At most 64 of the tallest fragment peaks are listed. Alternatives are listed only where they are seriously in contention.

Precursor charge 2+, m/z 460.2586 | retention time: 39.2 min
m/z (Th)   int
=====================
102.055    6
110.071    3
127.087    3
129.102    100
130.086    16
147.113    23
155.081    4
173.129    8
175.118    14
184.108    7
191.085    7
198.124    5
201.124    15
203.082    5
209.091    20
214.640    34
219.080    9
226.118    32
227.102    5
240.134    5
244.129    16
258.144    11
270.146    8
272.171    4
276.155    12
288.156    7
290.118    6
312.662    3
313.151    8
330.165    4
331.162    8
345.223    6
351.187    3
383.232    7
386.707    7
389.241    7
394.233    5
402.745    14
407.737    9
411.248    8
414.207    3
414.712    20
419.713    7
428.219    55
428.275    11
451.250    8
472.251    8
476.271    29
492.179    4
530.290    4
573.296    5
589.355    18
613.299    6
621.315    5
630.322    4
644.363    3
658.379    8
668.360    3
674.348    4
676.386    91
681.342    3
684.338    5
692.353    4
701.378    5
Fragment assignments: 147.113 -> y1 +K, 276.155 -> y2 +E, 389.241 -> y3 +L, 476.271 -> y4 +S, 589.355 -> y5 +I, 676.386 -> y6 +S, 402.745 -> y7(2+) +K, 244.129 -> b2 +DK, 331.162 -> b3 +S, 644.363 -> b6 +ISL, 129.102 -> y1-18, 130.086 -> y1-17, 258.144 -> y2-18, 658.379 -> y6-18, 394.233 -> y7-17(2+), 226.118 -> b2-18, 227.102 -> b2-17, 313.151 -> b3-18, 451.250 -> parent-18(2+), 173.129 -> SI-28 internal, 201.124 -> SI internal, 270.146 -> SIS-18 internal, 288.156 -> SIS internal, 330.165 -> SLE internal, 102.055 -> imm E
Rank 1: DKSISLEK
How sure: 0.99
Next best: none
Elemental formula: C39H70N10O15; Calculated monoisotopic mass: 918.5022 Da; Error: +0.5 ppm; Intensity explained: 59%; Protein match: Succinate/fumarate mitochondrial transporter (SFC1, P33303); Position in protein: 245-252; Taxon: Saccharomyces cerevisiae; Order taken from the database: none

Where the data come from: Sample origin: Saccharomyces cerevisiae. Conditions of this sample: material: mitochondria. Proteins were digested with trypsin. Instrument = Orbitrap Exploris 480.